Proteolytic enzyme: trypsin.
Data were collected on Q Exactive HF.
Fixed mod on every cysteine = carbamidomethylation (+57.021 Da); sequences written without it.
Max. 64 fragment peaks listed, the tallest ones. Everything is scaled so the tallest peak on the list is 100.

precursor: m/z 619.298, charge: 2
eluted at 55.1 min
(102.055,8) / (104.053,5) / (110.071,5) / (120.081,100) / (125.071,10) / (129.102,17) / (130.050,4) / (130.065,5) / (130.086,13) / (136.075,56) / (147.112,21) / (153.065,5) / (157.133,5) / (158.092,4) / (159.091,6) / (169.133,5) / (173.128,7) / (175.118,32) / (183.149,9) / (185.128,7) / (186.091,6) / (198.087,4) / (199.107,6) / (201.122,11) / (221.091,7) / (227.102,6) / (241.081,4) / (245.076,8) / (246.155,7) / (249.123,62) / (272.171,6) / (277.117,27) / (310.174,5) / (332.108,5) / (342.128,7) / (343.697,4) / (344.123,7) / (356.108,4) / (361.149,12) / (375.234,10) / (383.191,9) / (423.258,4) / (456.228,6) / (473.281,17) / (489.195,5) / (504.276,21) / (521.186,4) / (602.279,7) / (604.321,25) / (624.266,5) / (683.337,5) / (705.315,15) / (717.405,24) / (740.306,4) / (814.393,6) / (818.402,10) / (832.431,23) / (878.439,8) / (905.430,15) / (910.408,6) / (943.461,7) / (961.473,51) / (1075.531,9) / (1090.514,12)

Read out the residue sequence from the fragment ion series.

For precursor m/z 619.298 and charge 2+: neutral mass 1236.581 Da.

From a start of water plus a proton (19.018), the y ions read from the C-terminal end:
y1 175.118: +156.100 = R
y2 246.155: +71.037 = A
y4 473.281: +227.126 = a gap that could be A + R, or L/I + N, or Q + V
y5 604.321: +131.040 = M
y6 717.405: +113.084 = L/I
y7 832.431: +115.026 = D
y8 961.473: +129.042 = E
y9 1090.514: +129.041 = E
Beyond the last y ion, up to the whole peptide (MH+): 147.07 = F

b ions, from the N-terminus, starting at a proton (1.007):
b2 277.117: +276.110 = a gap that could be E + F
b4 521.186: +244.069 = a gap that could be D + E, or M(+15.99) + P

Together the steps give FEEDLM{227.126}AR, with each open stretch written as its mass. L = Leu or Ile.

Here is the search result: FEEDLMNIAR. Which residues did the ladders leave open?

NI weighs 227.127, for the gap of 227.126.
Whole peptide: calculated 1236.581 Da, measured 1236.581.

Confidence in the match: near certain, 99%
Assigned peaks:
imm E: 102.055
imm M: 104.053
imm F: 120.081
internal IA-CO: 157.133
y1-NH3: 158.092
y1: 175.118
internal IA: 185.128
internal ED: 245.076
y2: 246.155
a2: 249.123
b2: 277.117
y4: 473.281
b4: 521.186
y5: 604.321
y6: 717.405
y7: 832.431
y8-H2O: 943.461
y8: 961.473
y9: 1090.514